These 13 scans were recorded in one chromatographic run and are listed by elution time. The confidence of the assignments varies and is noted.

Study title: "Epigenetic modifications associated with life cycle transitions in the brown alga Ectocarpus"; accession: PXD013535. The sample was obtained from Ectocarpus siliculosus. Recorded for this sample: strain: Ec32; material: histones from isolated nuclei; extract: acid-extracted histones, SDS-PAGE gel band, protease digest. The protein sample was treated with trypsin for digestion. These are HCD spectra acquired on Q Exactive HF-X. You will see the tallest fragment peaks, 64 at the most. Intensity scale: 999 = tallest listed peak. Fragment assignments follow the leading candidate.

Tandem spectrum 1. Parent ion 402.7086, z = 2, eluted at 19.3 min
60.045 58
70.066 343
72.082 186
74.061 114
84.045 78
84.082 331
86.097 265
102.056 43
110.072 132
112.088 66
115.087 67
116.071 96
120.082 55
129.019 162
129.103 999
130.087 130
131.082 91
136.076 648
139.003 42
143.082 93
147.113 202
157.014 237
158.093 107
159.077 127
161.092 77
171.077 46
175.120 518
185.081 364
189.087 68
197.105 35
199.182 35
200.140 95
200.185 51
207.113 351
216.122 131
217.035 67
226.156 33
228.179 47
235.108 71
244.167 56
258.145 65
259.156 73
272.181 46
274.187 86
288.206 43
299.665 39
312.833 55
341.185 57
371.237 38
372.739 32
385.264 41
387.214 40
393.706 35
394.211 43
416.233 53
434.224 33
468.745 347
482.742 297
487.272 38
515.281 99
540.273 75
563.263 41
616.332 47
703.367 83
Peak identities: {"129.103": "y1-H2O", "84.082": "imm K-NH3", "147.113": "y1", "72.082": "imm V", "130.087": "y1-NH3", "74.061": "imm T", "143.082": "b2", "84.045": "imm E-H2O", "115.087": "a2", "102.056": "imm E", "563.263": "y5", "393.706": "precursor-H2O 2+", "434.224": "y4"}
Candidate peptides:
1. AAVETEGK (confidence 60%)

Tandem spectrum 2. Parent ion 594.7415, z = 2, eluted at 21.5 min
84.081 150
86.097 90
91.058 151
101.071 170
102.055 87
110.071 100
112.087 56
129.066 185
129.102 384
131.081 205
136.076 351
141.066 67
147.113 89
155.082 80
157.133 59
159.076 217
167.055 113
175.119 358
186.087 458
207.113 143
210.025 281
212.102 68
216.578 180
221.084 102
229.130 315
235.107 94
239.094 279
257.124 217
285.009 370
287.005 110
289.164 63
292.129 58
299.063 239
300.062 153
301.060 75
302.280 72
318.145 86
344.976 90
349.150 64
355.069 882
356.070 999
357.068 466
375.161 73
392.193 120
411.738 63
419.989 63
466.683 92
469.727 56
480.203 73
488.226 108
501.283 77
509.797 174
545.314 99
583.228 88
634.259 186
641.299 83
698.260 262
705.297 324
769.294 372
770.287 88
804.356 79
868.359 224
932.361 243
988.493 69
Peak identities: {"186.087": "b3", "769.294": "y6", "175.119": "y1", "136.076": "imm Y", "705.297": "y6-CH4SO", "229.130": "a4", "698.260": "y5", "932.361": "y7", "868.359": "y7-CH4SO", "257.124": "b4", "634.259": "y5-CH4SO", "129.066": "b2", "101.071": "a2", "466.683": "y7 2+", "583.228": "y4", "289.164": "y2", "292.129": "internal GAY", "112.087": "imm R-NH3"}
Candidate peptides:
1. GAGAYADM(ox)M(ox)NR (confidence 95%)
Modifications: oxidation on M8 and oxidation on M9 | Elemental formula: C46H73N15O18S2 | Monoisotopic mass: 1187.4699 Da

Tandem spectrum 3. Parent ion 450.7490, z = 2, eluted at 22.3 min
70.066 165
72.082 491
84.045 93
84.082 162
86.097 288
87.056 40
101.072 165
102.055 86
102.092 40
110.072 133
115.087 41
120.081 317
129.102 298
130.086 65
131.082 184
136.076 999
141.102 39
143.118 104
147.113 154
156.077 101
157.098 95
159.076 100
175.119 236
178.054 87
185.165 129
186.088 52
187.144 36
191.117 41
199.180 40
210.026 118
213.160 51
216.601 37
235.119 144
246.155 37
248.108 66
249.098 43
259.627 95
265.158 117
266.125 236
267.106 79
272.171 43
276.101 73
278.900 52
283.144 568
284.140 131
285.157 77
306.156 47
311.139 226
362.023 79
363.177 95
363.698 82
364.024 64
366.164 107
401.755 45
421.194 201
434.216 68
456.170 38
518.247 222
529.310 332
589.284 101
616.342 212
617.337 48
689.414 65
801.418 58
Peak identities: {"72.082": "imm V", "529.310": "y4", "175.119": "y1", "616.342": "y5", "101.072": "a1", "70.066": "imm P", "84.082": "imm K-NH3", "265.158": "y4 2+", "84.045": "imm E-H2O", "102.055": "imm E", "363.698": "b7 2+", "285.157": "b3", "186.088": "b2", "272.171": "y2"}
Candidate peptides:
1. QGVSEKPR (confidence 50%)

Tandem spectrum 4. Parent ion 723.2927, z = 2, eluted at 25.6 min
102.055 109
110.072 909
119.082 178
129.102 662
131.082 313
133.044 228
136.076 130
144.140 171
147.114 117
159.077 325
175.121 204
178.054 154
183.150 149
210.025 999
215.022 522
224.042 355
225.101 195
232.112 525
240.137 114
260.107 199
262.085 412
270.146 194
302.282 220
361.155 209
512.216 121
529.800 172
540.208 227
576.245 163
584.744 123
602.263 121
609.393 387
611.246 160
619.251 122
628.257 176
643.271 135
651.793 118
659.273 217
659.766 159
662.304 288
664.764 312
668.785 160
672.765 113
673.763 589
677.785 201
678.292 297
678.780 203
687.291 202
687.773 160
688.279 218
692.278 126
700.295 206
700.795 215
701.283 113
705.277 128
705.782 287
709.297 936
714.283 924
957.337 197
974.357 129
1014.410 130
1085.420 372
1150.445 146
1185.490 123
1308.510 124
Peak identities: none
Candidate peptides: none found

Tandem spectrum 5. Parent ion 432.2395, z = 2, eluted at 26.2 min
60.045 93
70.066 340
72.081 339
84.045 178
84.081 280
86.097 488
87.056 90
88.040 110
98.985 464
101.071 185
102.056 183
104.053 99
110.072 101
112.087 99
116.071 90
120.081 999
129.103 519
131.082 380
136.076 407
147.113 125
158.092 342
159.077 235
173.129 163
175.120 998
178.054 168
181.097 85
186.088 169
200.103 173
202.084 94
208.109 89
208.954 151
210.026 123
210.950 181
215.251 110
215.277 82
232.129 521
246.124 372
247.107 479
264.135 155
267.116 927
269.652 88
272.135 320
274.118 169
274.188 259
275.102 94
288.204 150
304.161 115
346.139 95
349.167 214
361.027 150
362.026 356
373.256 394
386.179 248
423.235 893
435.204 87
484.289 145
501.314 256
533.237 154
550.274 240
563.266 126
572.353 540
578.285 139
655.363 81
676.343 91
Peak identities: {"175.120": "y1", "423.235": "precursor-H2O 2+", "572.353": "y5", "136.076": "imm Y", "373.256": "y3", "158.092": "y1-NH3", "72.081": "imm V", "274.188": "y2", "501.314": "y4", "101.071": "a1", "84.045": "imm Q-NH3", "274.118": "b2-H2O", "264.135": "a2", "484.289": "y4-NH3", "112.087": "imm R-NH3", "346.139": "b3-NH3", "275.102": "b2-NH3"}
Candidate peptides:
1. QYAQVVR (confidence 95%)
Modifications: none | Elemental formula: C38H62N12O11 | Monoisotopic mass: 862.4661 Da

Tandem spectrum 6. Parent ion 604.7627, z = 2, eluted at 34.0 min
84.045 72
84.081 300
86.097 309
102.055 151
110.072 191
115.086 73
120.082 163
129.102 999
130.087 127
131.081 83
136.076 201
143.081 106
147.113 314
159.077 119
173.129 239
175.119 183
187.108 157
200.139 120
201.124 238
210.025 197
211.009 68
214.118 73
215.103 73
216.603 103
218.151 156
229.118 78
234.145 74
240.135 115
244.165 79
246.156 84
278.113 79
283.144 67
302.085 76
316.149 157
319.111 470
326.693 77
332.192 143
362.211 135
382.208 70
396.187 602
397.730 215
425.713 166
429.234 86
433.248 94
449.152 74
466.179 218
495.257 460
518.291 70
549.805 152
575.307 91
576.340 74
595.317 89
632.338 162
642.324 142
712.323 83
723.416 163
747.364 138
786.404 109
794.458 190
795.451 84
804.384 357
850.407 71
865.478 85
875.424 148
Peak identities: none
Candidate peptides: unknown

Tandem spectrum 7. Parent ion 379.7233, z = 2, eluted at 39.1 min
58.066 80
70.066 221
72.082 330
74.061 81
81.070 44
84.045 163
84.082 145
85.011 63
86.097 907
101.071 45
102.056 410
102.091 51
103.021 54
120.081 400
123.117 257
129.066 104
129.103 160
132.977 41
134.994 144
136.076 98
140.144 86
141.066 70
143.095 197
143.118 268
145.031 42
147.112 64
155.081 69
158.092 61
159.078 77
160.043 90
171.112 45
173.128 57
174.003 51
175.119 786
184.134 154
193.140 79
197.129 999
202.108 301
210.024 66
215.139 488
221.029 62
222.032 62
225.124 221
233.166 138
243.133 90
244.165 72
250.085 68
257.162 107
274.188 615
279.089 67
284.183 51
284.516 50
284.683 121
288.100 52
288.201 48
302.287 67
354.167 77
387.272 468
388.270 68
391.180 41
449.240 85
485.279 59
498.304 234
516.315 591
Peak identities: none
Candidate peptides: no peptide assigned

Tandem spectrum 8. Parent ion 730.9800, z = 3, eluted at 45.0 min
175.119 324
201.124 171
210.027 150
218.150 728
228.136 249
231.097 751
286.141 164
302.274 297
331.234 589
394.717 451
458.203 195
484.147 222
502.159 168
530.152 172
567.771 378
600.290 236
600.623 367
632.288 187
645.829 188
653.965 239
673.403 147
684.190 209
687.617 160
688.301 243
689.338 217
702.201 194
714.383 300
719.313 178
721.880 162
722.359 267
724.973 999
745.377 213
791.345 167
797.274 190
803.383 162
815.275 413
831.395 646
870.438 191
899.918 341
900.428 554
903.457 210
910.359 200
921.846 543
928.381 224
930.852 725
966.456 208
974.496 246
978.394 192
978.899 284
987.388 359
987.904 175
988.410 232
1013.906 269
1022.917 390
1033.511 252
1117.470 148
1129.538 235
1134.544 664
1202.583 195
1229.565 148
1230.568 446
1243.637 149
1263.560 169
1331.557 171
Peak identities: none
Candidate peptides: no peptide assigned

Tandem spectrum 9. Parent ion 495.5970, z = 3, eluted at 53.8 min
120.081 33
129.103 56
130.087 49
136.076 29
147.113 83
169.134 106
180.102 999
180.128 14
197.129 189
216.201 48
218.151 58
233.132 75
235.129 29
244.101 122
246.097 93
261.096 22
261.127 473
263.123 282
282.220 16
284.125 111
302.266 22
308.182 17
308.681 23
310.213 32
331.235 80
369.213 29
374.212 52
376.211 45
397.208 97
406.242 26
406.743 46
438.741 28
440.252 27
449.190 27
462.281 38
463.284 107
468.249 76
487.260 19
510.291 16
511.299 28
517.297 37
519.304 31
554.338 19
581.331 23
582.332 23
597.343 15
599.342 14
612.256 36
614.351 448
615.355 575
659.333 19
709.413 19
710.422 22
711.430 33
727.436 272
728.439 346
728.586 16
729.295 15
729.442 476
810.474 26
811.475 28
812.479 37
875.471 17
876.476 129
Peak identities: none
Candidate peptides: unidentified
A peptide near this m/z would explain some peaks: LM(ox)LPGELAK/2 at m/z 494.28, with y1 147.113, y2 218.151, b2 261.127, y3 331.235, b3 374.212, y5 517.297, y6 614.351, y7 727.436

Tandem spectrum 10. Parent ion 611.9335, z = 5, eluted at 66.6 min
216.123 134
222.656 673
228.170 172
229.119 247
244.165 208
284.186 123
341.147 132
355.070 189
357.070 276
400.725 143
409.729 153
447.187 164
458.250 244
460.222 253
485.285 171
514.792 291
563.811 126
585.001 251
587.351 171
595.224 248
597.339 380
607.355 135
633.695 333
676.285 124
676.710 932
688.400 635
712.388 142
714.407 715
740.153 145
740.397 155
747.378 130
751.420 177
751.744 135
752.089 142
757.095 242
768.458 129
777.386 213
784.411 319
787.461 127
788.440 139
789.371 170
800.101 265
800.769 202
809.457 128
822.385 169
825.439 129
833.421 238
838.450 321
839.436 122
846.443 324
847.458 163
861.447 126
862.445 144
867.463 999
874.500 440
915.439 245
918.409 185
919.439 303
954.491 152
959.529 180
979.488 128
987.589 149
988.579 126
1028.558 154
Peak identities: none
Candidate peptides: no peptide assigned

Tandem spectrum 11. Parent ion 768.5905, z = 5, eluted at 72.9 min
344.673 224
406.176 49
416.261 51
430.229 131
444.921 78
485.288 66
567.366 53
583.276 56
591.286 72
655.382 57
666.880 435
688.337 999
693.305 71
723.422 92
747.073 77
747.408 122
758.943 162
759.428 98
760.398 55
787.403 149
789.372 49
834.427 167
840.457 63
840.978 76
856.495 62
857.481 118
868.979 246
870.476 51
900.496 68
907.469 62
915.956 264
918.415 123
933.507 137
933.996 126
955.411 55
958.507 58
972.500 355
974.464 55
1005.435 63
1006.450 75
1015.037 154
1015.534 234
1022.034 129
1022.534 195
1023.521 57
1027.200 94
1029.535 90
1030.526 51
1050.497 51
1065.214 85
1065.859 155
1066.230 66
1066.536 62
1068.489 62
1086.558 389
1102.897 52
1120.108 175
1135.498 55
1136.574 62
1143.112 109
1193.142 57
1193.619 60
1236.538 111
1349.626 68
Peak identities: none
Candidate peptides: no confident match
A peptide near this m/z would explain some peaks: KPMGLVLEEDERGNVYIVEIVPGSNASR/4 at m/z 768.65, with y6 591.286, y7 688.337, y8 787.403, y9 900.496, y10 1029.535

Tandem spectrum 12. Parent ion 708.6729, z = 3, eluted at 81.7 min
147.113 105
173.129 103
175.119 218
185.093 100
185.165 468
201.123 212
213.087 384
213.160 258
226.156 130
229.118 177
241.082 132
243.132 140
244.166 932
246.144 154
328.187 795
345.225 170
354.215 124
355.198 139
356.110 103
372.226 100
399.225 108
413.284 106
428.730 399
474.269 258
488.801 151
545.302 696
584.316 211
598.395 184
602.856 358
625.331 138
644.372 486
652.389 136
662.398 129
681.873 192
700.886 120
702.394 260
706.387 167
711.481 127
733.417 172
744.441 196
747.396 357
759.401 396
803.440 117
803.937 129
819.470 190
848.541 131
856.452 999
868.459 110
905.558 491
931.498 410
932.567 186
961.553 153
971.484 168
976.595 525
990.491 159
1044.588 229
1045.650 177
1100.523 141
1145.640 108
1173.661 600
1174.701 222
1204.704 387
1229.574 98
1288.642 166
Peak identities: none
Candidate peptides: unassigned

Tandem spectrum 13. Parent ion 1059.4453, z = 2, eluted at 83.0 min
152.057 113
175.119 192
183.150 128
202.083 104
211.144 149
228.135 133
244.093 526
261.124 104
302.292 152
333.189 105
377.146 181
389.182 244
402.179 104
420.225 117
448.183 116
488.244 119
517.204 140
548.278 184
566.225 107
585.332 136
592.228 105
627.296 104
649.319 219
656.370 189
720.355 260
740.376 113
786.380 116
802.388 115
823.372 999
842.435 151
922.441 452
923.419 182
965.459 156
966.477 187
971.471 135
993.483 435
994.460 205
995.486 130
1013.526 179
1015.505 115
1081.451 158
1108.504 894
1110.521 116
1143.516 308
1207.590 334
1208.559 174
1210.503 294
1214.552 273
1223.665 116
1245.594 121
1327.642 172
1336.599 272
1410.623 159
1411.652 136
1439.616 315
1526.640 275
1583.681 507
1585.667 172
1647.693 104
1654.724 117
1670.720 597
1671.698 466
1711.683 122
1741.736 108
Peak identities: none
Candidate peptides: unknown